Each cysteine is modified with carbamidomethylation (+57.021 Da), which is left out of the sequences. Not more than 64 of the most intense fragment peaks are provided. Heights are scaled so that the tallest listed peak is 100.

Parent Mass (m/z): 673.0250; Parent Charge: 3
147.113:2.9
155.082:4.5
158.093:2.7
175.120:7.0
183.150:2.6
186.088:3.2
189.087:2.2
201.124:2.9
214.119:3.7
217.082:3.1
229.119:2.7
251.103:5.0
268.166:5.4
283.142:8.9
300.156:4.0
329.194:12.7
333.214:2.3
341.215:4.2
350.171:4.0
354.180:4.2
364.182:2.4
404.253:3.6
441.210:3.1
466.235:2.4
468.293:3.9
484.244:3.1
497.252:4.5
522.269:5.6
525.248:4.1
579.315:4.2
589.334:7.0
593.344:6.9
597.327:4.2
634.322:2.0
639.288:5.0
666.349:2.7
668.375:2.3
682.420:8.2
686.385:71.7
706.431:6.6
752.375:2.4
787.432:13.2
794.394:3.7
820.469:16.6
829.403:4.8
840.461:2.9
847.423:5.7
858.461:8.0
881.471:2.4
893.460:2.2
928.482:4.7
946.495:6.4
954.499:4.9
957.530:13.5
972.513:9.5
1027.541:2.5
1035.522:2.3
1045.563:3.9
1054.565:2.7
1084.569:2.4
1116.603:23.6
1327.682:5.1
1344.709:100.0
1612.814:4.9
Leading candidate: TDGPLLSYVVNATPGQASVK, probability 0.99
Precursor error: +0.2 ppm
Explained intensity: 41%
Bond coverage: 12 of 19
Species: Streptomyces rimosus
Residues whose order the peaks leave open: T1-D2, G3-L5, S7-Y8, N11-A12, G15-Q16, S18-V19
Peak assignments: 147.113 y(1) | 189.087 a(2) | 217.082 b(2) | 268.166 int. GPL | 283.142 int. PGQ | 333.214 y(3) | 350.171 int. SYV | 354.180 int. PGQA | 404.253 y(4) | 441.210 int. PGQAS | 466.235 b(5)-H2O | 484.244 b(5) | 579.315 b(6)-H2O | 589.334 y(6) | 597.327 b(6) | 666.349 b(7)-H2O | 668.375 y(7)-H2O | 686.385 y(7) | 787.432 y(8) | 829.403 b(8)-H2O | 840.461 y(9)-H2O | 847.423 b(8) | 928.482 b(9)-H2O | 946.495 b(9) | 954.499 y(10)-H2O | 972.513 y(10) | 1027.541 b(10)-H2O | 1045.563 b(10) | 1054.565 y(11)-NH3

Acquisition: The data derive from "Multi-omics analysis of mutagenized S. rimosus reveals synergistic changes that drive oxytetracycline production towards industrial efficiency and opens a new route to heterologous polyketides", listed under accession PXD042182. Organism: Streptomyces rimosus subsp. rimosus. Recorded for this sample: material: cells. Digestion protease: trypsin. The measurements were made on Q Exactive HF. Fragment m/z values are singly charged equivalents where a charge could be assigned, and as recorded otherwise.